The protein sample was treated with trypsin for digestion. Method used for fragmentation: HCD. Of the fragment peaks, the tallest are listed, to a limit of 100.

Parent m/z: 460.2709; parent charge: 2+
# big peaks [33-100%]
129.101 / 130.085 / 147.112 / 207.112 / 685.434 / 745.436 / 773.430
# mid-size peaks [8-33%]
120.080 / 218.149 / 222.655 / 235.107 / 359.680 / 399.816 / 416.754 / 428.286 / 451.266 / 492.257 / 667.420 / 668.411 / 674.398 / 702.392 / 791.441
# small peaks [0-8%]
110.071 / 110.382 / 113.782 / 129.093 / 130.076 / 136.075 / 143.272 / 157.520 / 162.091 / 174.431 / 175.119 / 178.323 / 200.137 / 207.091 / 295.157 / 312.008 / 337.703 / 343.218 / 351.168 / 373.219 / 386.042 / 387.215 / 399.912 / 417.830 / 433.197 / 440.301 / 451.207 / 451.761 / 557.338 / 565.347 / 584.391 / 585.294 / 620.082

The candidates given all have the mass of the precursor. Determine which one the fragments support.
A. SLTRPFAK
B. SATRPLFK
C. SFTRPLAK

Candidate C. Matching b and y ions: 6 for A, 4 for B and 13 for C.

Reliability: 99%
Identified fragments:
* 120.080 = Imm-F
* 129.101 = y1-H2O
* 130.085 = y1-NH3
* 147.112 = y1
* 200.137 = y2-H2O
* 207.112 = a2
* 218.149 = y2
* 235.107 = b2
* 295.157 = b5²⁺
* 343.218 = y6²⁺
* 387.215 = b7²⁺
* 416.754 = y7²⁺
* 428.286 = y4
* 451.266 = parent-H2O²⁺
* 451.761 = parent-NH3²⁺
* 492.257 = b4
* 584.391 = y5
* 667.420 = y6-H2O
* 668.411 = y6-NH3
* 674.398 = a6
* 685.434 = y6
* 702.392 = b6
* 745.436 = a7
* 773.430 = b7